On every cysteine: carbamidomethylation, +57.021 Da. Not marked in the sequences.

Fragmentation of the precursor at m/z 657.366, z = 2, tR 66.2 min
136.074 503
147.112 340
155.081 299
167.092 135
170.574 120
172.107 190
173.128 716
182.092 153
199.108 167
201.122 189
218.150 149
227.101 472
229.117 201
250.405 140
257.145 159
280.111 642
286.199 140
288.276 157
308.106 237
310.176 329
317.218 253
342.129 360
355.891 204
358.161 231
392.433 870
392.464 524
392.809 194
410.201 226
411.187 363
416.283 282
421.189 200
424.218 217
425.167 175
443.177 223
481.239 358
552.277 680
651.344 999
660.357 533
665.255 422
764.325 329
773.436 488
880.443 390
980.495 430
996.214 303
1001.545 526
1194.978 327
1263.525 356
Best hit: QAIDLLDEVVAK
Probability correct: 99%
Next best: none close
Mods: none; Chemical formula: C58H100N14O20; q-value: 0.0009; Order not shown by the fragments: Q1-I3, D4-L5, D7-E8
Identified fragments:
136.074 503 none
147.112 340 y1
155.081 299 none
167.092 135 none
170.574 120 none
172.107 190 a2
173.128 716 none
182.092 153 b2-H2O
199.108 167 none
201.122 189 y2-NH3
218.150 149 y2
227.101 472 none
229.117 201 none
250.405 140 none
257.145 159 none
280.111 642 none
286.199 140 none
288.276 157 none
308.106 237 none
310.176 329 none
317.218 253 y3
342.129 360 none
355.891 204 none
358.161 231 LDE internal
392.433 870 none
392.464 524 none
392.809 194 none
410.201 226 b4-H2O
411.187 363 b4-NH3
416.283 282 y4
421.189 200 none
424.218 217 none
425.167 175 none
443.177 223 none
481.239 358 none
552.277 680 none
651.344 999 none
660.357 533 y6
665.255 422 none
764.325 329 none
773.436 488 y7
880.443 390 b8-H2O
980.495 430 b9-NH3
996.214 303 none
1001.545 526 y9
1194.978 327 none
1263.525 356 none
Likely interfering peptide: CFLEDVPEDTLVAGNYK (3+), giving 308.11 b2 | 310.18 y2 | 421.19 b3 | 424.22 y3 | 481.24 y4 | 552.28 y5 | 651.34 y6 | 665.26 b5 | 764.33 b6

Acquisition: The sample was taken from Schistosoma mansoni. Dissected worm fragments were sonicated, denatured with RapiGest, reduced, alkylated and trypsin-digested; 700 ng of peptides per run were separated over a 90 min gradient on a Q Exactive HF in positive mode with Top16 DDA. The sample: material: esophageal fragment of adult worm; time: adult, 45 days after mouse infection. Peptides were produced with trypsin as the protease. MS/MS acquired on Q Exactive HF.